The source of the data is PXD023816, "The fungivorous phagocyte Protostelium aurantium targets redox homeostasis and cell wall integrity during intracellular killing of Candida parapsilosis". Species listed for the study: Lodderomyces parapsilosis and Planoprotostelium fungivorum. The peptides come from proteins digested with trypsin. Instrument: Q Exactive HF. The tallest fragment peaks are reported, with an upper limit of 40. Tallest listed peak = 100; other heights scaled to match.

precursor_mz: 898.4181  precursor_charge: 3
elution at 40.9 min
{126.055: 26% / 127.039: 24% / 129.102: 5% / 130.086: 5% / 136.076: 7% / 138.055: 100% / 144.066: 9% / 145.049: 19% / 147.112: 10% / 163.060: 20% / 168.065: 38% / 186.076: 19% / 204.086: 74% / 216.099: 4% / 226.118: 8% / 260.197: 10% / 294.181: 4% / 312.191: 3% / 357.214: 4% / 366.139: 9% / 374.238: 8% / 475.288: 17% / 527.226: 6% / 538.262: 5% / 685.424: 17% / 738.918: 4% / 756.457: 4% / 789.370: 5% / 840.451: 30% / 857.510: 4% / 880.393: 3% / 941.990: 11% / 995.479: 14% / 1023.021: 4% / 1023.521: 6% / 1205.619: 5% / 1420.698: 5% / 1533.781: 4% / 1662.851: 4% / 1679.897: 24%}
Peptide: SRYN[+1216.4229]VTAPITNLK
Match confidence: highly likely, 90%
Mods: an N-glycan of composition HexNAc2Hex5 on N4
Molecular formula: C111H185N21O55
Calculated monoisotopic mass: 2692.2325 Da
Bonds covered: 7 of 12
From protein: Peptidase S53 domain-containing protein (PROFUN_00982, A0A2P6N4C6)
Position in protein: 213-225
Precursor neutral mass: 2692.232 Da
Order taken from the database: S1-V5, P8-I9
Labelled peaks: [(129.102, "y1-H2O"), (130.086, "y1-NH3"), (136.076, "Imm-Y"), (138.055, "HexNAc fragment oxonium"), (144.066, "HexNAc fragment oxonium"), (147.112, "y1"), (168.065, "HexNAc-2H2O oxonium"), (186.076, "HexNAc-H2O oxonium"), (204.086, "HexNAc oxonium"), (216.099, "int. TN"), (260.197, "y2"), (294.181, "int. PIT-H2O"), (312.191, "int. PIT"), (357.214, "y3-NH3"), (366.139, "HexHexNAc oxonium"), (374.238, "y3"), (475.288, "y4"), (685.424, "y6"), (738.918, "Y0 2+"), (756.457, "y7"), (840.451, "Y1 2+"), (857.510, "y8"), (941.990, "Y2 2+"), (1023.021, "Y3 2+"), (1023.521, "Y3 2+ iso1"), (1679.897, "Y1")]